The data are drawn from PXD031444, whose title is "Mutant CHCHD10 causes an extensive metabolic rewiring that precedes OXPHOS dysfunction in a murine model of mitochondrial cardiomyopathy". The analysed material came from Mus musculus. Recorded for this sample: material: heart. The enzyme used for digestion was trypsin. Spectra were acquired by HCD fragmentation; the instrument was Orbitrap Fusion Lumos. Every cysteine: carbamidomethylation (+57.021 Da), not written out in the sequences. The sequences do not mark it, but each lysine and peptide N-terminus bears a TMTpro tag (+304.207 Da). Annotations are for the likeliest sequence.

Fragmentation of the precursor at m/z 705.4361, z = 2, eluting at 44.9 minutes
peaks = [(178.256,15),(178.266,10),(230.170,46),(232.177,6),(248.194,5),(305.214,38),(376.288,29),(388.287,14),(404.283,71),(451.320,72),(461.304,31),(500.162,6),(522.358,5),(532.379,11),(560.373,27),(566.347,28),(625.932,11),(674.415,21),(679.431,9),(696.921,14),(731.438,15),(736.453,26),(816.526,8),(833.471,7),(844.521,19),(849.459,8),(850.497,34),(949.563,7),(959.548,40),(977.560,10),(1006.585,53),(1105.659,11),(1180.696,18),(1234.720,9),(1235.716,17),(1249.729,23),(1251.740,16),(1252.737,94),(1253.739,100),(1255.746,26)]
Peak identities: 451.32 [y1+], 404.28 [b1+], 1006.59 [y7+], 959.55 [b7+], 305.21 [cleaved tag], 850.50 [y5+], 461.30 [b2+], 376.29 [a1+], 566.35 [y2+], 560.37 [b3+], 736.45 [y4+], 674.42 [b4+], 844.52 [b6+], 731.44 [b5+], 696.92 [parent-NH3++], 532.38 [a3+], 679.43 [y3+], 816.53 [a6+], 833.47 [y5-NH3+], 949.56 [y6+]
Call: VGVNGLDK [0.99]
PTMs: only the fixed ones; Molecular formula: C50[13C]14H110N12[15N]4O18; Calculated monoisotopic mass: 1408.8535 Da; Share of listed intensity explained: 56%; Cleavages seen: 7 of 7; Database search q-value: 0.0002; Organism: Mus musculus; Neutral mass: 1408.858 Da